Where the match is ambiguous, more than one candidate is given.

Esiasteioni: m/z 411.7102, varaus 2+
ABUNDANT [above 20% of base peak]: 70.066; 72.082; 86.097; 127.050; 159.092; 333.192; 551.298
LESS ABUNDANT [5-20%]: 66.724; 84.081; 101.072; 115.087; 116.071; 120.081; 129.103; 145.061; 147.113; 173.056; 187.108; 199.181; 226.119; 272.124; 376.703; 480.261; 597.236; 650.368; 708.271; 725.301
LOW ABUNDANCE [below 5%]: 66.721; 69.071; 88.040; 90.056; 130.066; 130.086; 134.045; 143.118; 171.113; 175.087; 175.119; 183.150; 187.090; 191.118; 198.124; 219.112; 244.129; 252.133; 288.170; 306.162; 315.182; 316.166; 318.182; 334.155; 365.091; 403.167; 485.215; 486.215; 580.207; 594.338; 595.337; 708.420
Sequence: GDVAFWK (secure)
Formula: C40H55N9O10; Calculated mass: 821.4072 Da; Error: -1.6 ppm; Explained intensity: 56%; Backbone bonds with an ion: 5 of 6; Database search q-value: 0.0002; Order not fixed by the main ion series: G1-D2
Fragment assignments: imm(V) at 72.082, imm(K-17) at 84.081, imm(D) at 88.040, imm(F) at 120.081, y1-18 at 129.103, y1-17 at 130.086, internal-VA-28 at 143.118, a2 at 145.061, y1 at 147.113, imm(W) at 159.092, internal-VA at 171.113, b2 at 173.056, internal-AF-28 at 191.118, internal-AF at 219.112, a3 at 244.129, b3 at 272.124, internal-FW-28 at 306.162, y2-18 at 315.182, y2-17 at 316.166, internal-VAF at 318.182, y2 at 333.192, internal-FW at 334.155, y3 at 480.261, y4 at 551.298, y5 at 650.368

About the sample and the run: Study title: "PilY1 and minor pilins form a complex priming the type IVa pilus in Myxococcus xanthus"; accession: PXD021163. The biological source of the sample is Myxococcus xanthus DK 1622. Experimental condition: strain: DK1622 derivative. Peptides were generated by digestion with trypsin. Acquired on Q Exactive.